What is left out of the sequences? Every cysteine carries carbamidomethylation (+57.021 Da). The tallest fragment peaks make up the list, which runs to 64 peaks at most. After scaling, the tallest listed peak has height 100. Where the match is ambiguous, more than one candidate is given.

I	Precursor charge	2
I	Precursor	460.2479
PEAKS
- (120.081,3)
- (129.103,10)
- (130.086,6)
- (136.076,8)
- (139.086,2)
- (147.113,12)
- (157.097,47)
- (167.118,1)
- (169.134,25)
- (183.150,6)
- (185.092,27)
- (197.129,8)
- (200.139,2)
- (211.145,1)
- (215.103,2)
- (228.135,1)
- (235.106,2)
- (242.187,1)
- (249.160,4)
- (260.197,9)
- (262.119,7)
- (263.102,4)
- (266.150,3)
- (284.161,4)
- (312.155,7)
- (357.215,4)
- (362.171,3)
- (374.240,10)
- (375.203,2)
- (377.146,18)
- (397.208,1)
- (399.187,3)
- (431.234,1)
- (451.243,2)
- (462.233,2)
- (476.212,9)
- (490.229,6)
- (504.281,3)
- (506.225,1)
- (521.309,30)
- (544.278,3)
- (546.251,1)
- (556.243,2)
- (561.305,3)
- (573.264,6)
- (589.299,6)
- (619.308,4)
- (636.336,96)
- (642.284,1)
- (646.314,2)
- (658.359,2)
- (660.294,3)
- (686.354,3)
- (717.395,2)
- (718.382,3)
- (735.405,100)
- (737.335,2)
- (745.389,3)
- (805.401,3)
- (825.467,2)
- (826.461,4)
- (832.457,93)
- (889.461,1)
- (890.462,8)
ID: SPVDFNLK, 0.99
Monoisotopic mass: 918.4811 Da
Precursor error: +0.2 ppm
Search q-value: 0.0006
Neutral mass: 918.481 Da
Stretches of unproven order: none
Ions assigned: 735.405 y6, 636.336 y5, 832.457 y7, 157.097 a2, 521.309 y4, 185.092 b2, 169.134 internal PV-CO, 377.146 internal DFN, 147.113 y1, 129.103 y1-H2O, 374.240 y3, 260.197 y2, 476.212 internal VDFN, 197.129 internal PV, 262.119 internal FN, 312.155 internal PVD, 490.229 internal DFNL, 130.086 y1-NH3, 573.264 internal PVDFN, 263.102 internal DF, 619.308 y5-NH3, 284.161 b3, 357.215 y3-NH3, 399.187 b4, 266.150 b3-H2O, 718.382 y6-NH3, 660.294 b6, 120.081 imm. F, 504.281 y4-NH3, 362.171 internal VDF, 686.354 internal PVDFNL, 235.106 internal DF-CO, 200.139 internal NL-CO, 215.103 internal VD, 451.243 prec-H2O(2+), 375.203 internal FNL, 717.395 y6-H2O, 642.284 b6-H2O, 228.135 internal NL, 242.187 y2-H2O

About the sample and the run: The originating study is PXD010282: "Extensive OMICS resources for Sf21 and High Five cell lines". Organisms in this study: Spodoptera frugiperda and Trichoplusia ni. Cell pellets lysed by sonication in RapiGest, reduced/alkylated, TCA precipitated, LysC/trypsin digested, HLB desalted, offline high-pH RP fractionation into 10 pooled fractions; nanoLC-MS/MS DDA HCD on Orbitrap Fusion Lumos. The sample: strain: High Five; material: cells; extract: tryptic peptides, high pH reversed-phase prefractionated; method: MaxQuant Andromeda peak list, HCD FTMS. Peptides were generated by digestion with trypsin. Multiply charged fragments may be listed at their singly charged m/z, since the data were charge-deconvoluted.